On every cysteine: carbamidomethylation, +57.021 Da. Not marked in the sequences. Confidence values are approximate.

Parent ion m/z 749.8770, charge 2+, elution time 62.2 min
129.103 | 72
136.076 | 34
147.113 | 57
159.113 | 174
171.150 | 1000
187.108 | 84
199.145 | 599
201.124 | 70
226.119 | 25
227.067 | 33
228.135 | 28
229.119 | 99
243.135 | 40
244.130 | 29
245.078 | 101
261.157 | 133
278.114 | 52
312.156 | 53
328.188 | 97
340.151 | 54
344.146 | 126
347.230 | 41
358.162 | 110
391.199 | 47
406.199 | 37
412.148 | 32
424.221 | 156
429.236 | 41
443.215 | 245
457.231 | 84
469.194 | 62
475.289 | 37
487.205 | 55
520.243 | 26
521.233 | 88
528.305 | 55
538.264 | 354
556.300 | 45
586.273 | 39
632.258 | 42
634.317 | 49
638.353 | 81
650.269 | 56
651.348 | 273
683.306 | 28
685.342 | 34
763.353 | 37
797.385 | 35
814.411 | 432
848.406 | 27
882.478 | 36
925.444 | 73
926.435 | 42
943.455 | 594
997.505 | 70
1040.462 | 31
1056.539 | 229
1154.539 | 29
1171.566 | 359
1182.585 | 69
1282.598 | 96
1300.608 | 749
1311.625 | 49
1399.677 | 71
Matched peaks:
* 147.113 = y1 +K
* 261.157 = y2 +N
* 424.221 = y3 +Y
* 538.264 = y4 +N
* 651.348 = y5 +L
* 814.411 = y6 +Y
* 943.455 = y7 +E
* 1056.539 = y8 +I
* 1171.566 = y9 +D
* 1300.608 = y10 +E
* 1399.677 = y11 +V
* 199.145 = b2 +VV
* 328.188 = b3 +E
* 443.215 = b4 +D
* 556.300 = b5 +I
* 685.342 = b6 +E
* 848.406 = b7 +Y
* 129.103 = y1-H2O
* 244.130 = y2-NH3
* 521.233 = y4-NH3
* 634.317 = y5-NH3
* 797.385 = y6-NH3
* 925.444 = y7-H2O
* 926.435 = y7-NH3
* 1154.539 = y9-NH3
* 1282.598 = y10-H2O
* 171.150 = a2
* 528.305 = a5
* 201.124 = VE-CO internal
* 227.067 = ED-H2O internal
* 228.135 = LN internal
* 229.119 = VE internal
* 243.135 = IE internal
* 245.078 = ED internal
* 278.114 = NY internal
* 340.151 = EDI-H2O internal
* 344.146 = VED internal
* 358.162 = EDI internal
* 391.199 = YLN internal
* 406.199 = IEY internal
* 457.231 = VEDI internal
* 487.205 = EDIE internal
* 520.243 = EYLN internal
* 136.076 = Imm-Y
Suggested sequence: VVEDIEYLNYNK
Certainty: near certain, 99%
PTMs: none
Mass error: +2.9 ppm
Explained intensity: 87%
Observed mass: 1497.739 Da
Probable second peptide in the scan: SVEGQDMLYQSLK (2+, m/z 749.37): b2 187.108, y3 347.230, y4 475.289, y5 638.353, y7 882.478, y8 997.505, y10 1182.585, y11 1311.625

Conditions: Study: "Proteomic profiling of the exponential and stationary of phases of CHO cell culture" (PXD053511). The sample was sourced from Cricetulus griseus. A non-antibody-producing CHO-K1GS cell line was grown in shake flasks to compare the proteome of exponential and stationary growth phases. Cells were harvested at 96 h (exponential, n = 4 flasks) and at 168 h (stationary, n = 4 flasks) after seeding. The sample: strain: CHO-K1GS (non-antibody producing); material: cell pellet; medium: CD FortiCHO with 4 mM L-glutamine; treatment: cycloheximide before harvest; dose: 100 µg/ml for 5 min; time: 96 h (exponential phase). Proteolysis: trypsin. Measured on Orbitrap Eclipse (HCD).